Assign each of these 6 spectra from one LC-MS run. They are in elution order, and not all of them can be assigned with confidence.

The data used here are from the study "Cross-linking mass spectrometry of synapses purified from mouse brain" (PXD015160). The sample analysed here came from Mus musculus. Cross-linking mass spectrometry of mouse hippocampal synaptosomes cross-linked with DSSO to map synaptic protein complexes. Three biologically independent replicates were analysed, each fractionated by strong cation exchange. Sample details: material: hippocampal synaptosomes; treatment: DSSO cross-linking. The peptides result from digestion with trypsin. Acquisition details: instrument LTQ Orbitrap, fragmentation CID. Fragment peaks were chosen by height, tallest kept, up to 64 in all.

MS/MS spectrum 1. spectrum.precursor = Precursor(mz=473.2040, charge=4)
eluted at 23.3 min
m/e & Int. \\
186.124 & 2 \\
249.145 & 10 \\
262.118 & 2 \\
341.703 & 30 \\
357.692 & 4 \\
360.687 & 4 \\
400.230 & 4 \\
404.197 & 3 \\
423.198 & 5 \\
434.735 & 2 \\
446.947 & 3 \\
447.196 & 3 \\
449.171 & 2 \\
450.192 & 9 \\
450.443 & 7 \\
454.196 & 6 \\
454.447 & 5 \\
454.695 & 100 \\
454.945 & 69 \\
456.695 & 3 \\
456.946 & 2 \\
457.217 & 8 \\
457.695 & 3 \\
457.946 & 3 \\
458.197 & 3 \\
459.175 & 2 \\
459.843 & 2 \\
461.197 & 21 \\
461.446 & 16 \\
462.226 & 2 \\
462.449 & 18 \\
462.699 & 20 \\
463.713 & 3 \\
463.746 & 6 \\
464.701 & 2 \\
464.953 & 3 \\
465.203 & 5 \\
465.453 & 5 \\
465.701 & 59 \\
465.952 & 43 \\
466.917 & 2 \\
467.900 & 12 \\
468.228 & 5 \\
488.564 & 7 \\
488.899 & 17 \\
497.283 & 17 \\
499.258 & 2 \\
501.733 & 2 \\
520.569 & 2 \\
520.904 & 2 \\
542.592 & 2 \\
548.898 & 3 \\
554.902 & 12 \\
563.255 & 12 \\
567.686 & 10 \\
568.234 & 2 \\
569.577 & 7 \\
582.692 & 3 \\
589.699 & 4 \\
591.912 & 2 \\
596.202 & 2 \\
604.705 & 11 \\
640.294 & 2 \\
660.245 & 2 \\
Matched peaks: -
First choice: no peptide assigned

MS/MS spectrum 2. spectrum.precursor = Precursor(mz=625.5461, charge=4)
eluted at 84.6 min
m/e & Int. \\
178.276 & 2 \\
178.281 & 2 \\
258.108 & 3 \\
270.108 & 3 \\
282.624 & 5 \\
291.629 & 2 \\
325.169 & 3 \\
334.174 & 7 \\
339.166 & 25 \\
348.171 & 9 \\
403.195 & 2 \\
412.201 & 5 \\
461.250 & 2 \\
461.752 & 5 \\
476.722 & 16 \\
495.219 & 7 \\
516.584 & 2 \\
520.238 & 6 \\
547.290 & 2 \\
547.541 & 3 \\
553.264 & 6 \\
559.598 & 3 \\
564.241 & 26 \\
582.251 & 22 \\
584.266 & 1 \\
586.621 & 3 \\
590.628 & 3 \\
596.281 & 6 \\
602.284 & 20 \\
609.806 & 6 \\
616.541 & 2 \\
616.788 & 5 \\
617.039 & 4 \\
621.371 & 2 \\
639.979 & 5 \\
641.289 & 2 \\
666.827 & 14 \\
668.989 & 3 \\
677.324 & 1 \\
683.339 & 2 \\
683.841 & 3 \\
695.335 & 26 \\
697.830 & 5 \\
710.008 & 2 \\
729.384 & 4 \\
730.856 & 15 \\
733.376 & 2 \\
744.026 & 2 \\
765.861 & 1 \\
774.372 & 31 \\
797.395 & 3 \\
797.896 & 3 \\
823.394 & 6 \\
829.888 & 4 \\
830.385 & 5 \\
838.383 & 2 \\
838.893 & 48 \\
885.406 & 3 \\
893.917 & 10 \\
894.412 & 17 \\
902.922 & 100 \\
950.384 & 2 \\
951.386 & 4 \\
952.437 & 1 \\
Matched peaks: -
First choice: unknown

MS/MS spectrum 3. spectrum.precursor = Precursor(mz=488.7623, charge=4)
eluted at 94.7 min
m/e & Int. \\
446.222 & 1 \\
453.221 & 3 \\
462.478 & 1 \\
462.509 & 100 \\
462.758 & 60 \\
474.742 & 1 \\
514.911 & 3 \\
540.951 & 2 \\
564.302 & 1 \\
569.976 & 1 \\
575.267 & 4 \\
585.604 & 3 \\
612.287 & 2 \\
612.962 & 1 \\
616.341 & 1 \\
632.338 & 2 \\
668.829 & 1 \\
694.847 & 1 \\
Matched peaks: -
First choice: unassigned

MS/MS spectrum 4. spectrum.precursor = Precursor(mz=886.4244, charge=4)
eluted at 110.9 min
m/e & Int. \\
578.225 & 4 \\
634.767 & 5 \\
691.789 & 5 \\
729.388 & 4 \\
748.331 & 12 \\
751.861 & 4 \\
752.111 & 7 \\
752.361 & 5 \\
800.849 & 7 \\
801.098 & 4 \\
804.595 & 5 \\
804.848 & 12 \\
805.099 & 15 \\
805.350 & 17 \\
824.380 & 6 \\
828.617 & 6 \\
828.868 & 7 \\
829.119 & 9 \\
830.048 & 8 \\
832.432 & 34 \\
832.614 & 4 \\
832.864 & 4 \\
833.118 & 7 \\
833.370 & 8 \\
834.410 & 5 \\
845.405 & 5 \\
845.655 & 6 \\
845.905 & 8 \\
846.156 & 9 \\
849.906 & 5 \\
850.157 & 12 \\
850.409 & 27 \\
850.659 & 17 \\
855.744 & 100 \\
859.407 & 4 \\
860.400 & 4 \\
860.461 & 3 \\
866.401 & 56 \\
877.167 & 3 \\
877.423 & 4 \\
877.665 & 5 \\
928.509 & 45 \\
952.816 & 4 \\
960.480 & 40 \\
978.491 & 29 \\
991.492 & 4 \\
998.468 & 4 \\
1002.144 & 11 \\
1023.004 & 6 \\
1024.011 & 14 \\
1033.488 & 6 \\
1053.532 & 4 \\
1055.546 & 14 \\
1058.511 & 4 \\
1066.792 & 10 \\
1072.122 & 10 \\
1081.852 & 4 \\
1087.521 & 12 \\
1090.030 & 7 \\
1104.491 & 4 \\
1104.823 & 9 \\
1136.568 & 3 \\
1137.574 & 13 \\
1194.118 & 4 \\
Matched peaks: -
First choice: unassigned

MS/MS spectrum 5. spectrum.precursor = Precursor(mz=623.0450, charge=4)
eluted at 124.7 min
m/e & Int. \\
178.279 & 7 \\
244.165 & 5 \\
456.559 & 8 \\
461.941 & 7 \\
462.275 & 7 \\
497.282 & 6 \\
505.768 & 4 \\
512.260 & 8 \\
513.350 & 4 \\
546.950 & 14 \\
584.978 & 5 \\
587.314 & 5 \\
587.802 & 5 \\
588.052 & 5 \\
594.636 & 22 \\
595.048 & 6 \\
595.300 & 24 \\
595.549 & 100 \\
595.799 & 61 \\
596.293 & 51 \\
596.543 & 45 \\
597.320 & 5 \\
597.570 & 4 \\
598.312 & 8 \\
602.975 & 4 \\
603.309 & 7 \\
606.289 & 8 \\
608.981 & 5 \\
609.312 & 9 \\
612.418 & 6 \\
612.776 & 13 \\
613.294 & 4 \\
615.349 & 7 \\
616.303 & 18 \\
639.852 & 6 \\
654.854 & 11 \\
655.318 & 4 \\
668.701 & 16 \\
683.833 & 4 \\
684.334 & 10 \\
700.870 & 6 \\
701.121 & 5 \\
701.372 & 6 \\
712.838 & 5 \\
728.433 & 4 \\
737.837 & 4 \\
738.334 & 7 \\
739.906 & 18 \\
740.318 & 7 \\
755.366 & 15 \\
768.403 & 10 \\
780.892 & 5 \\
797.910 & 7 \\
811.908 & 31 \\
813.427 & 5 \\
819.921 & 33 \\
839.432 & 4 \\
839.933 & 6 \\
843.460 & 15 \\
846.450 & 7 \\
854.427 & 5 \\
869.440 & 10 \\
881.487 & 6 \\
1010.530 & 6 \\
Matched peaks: -
First choice: unassigned

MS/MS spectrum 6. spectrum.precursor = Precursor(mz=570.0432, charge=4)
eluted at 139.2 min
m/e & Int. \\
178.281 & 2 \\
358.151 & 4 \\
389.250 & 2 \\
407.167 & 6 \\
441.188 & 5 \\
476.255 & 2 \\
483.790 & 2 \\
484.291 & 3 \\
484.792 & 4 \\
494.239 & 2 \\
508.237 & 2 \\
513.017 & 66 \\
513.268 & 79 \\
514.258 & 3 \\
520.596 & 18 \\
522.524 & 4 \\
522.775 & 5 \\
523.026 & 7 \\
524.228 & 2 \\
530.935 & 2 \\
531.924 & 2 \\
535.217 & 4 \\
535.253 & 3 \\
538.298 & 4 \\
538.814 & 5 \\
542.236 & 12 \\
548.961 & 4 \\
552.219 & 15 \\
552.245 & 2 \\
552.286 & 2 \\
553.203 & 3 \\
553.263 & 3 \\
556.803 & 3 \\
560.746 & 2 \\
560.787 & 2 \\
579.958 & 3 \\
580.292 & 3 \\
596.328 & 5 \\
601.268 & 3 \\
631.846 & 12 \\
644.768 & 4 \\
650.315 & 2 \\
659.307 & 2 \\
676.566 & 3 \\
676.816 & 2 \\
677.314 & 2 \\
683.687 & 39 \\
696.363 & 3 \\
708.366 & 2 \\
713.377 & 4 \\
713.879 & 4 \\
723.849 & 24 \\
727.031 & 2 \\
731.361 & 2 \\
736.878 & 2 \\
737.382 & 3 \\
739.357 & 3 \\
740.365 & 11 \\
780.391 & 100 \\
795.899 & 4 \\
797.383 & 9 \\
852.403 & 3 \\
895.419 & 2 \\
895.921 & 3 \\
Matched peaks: y3 = 389.25; b9²⁺ = 508.24; y9²⁺ = 538.81; y10²⁺ = 596.33; b11²⁺ = 601.27; y11²⁺ = 631.85; y12²⁺ = 713.38; y12²⁺ isotope = 713.88; b8 = 852.40; b16²⁺ = 895.42; b16²⁺ isotope = 895.92
First choice: VGC(+57.02)HIGDLYADLRDGFVLTR - moderate